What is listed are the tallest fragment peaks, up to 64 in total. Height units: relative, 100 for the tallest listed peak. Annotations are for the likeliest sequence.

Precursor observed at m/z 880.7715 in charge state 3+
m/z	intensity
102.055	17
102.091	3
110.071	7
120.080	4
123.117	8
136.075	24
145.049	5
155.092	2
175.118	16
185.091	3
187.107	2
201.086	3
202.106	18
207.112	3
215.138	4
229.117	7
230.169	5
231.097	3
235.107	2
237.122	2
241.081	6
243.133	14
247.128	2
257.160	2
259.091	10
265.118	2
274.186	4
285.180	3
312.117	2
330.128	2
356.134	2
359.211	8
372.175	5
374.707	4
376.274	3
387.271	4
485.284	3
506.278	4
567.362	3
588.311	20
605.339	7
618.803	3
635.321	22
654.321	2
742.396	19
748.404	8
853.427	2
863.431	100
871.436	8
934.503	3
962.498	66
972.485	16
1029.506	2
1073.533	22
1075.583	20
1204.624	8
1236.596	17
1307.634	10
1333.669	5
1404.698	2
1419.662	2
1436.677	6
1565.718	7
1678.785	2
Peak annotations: 175.12 y1, 274.19 y2, 387.27 y3, 605.34 y4, 742.40 y5, 871.44 y6, 972.49 y7, 1073.53 y8, 1236.60 y9, 618.80 y9++, 1307.63 y10, 654.32 y10++, 1436.68 y11, 1565.72 y12, 1678.79 y13, 359.21 b1, 506.28 b2, 635.32 b3, 748.40 b4, 863.43 b5, 962.50 b6, 1075.58 b7, 1204.62 b8, 1333.67 b9, 1404.70 b10, 257.16 y2-NH3, 588.31 y4-NH3, 853.43 y6-H2O, 934.50 a6, 201.09 internal-EA, 207.11 internal-AY-CO, 215.14 internal-EL-CO, 229.12 internal-LD, 231.10 internal-TE, 235.11 internal-AY, 237.12 internal-YT-CO, 241.08 internal-EE-H2O, 243.13 internal-EL, 259.09 internal-EE, 265.12 internal-YT, 312.12 internal-EEA-H2O, 330.13 internal-EEA, 356.13 internal-HW(diox), 372.18 internal-LEE, 102.06 imm. E, 110.07 imm. H, 120.08 imm. F, 136.08 imm. Y, 230.17 intact tag
Potential peptides:
#1 (tmt)-EFELDVLEEAYTTEHW(diox)LVR (90%)
Modifications: a TMT 6/10/11-plex tag on the N-terminus and dioxidation on W16; Calculated monoisotopic mass: 2639.2958 Da; Intensity explained: 89%; Bond coverage: 18 of 18; Protein match: Dolichyl-diphosphooligosaccharide--protein glycosyltransferase subunit STT3A (NEMVEDRAFT_v1g180767, A7RQD2); Location: 682-700; Protein's organism: Nematostella vectensis; Stretches of unproven order: none

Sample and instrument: This sample is of Nematostella vectensis origin. Sample conditions: material: decellularized mesoglea (extracellular matrix). Proteins were cut into peptides with trypsin. MS instrument: Q Exactive.